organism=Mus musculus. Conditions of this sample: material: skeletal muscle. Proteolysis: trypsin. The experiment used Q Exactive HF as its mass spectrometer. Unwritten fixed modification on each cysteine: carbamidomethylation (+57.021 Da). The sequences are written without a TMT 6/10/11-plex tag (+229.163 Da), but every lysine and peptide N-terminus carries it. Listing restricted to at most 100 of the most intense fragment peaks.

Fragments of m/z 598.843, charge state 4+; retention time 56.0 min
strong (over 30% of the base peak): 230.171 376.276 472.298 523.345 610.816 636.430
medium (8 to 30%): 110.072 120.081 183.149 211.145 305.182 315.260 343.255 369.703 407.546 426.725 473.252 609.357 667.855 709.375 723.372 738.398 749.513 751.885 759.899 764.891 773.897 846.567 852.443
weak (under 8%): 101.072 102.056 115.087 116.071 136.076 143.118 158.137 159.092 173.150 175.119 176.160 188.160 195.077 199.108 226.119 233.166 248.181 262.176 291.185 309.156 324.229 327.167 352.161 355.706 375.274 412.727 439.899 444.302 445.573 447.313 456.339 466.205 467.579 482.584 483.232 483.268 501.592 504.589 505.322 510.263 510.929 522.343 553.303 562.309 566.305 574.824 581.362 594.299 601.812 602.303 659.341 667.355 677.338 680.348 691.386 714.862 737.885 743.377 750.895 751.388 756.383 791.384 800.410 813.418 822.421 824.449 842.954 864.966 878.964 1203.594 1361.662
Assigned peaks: immonium Q at 101.072; immonium E at 102.056; immonium H at 110.072; immonium F at 120.081; int. PL-CO at 183.149; int. TP at 199.108; int. PL at 211.145; int. PQ at 226.119; whole tag at 230.171; y2++ at 262.176; b3++ at 305.182; int. PQT-H2O at 309.156; a1 at 315.260; int. PLI at 324.229; int. PQT at 327.167; b1 at 343.255; b4++ at 369.703; y1 at 376.276; b8+++ at 407.546; b5++ at 426.725; b9+++ at 439.899; a2 at 444.302; b2 at 472.298; b10+++ at 482.584; int. NPRD at 483.232; y2 at 523.345; b7++ at 553.303; a3 at 581.362; int. PRDPQ at 594.299; b8-H2O++ at 601.812; b8-NH3++ at 602.303; b3 at 609.357; b8++ at 610.816; y3 at 636.430; b9++ at 659.341; b10-NH3++ at 714.862; b10++ at 723.372; b4 at 738.398; y4 at 749.513; b11-H2O++ at 764.891; b11++ at 773.897; b12-H2O++ at 813.418; b12++ at 822.421; a5 at 824.449; y5 at 846.567; b5 at 852.443; b13++ at 878.964; b8-NH3 at 1203.594
Candidate sequences:
  LEHENPRDPQTPLIFK (confidence 99%)
Modified residues: only the fixed ones
Share of listed intensity explained: 75%
Cleavages seen: 14 of 15